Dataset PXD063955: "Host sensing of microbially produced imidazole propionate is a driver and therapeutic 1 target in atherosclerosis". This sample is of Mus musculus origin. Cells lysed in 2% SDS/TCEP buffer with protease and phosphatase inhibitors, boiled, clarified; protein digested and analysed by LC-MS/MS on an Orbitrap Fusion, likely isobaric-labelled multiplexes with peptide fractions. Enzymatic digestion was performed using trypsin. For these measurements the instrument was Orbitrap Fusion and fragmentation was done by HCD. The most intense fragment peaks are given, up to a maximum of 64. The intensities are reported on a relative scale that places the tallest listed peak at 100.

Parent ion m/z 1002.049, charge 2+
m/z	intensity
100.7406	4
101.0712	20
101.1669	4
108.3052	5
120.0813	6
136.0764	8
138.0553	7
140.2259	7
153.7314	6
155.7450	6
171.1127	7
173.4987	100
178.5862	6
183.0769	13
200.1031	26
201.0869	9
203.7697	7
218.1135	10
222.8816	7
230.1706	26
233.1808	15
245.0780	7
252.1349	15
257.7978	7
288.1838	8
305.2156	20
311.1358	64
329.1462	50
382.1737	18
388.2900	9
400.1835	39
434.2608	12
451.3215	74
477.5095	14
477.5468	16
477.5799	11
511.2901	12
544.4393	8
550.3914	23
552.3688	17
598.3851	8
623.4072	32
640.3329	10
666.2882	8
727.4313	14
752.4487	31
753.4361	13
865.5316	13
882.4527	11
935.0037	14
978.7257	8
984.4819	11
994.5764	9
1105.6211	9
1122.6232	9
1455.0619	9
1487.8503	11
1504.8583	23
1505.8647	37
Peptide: EAQAVPATLQELEATK[+304.2071] [0.99]
PTMs: a TMTpro tag on K16 | Chemical formula: C81[13C]7H148N20[15N]2O30 | Calculated mass: 2002.0907 Da | Matched intensity: 52% | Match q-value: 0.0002 | Species: Mus musculus | Neutral mass: 2002.083 Da | Order not shown by the fragments: E1-A2, P6-Q10
Peaks accounted for: 451.32: y1, 552.37: y2, 623.41: y3, 752.45: y4, 865.53: y5, 994.58: y6, 1504.86: y11, 201.09: b2, 329.15: b3, 400.18: b4, 183.08: b2-H2O, 311.14: b3-H2O, 382.17: b4-H2O, 171.11: internal-AV, 200.10: internal-AQ, 511.29: internal-PATLQ, 640.33: internal-PATLQE, 101.07: imm. Q, 305.22: intact tag, 1505.86: y11 iso1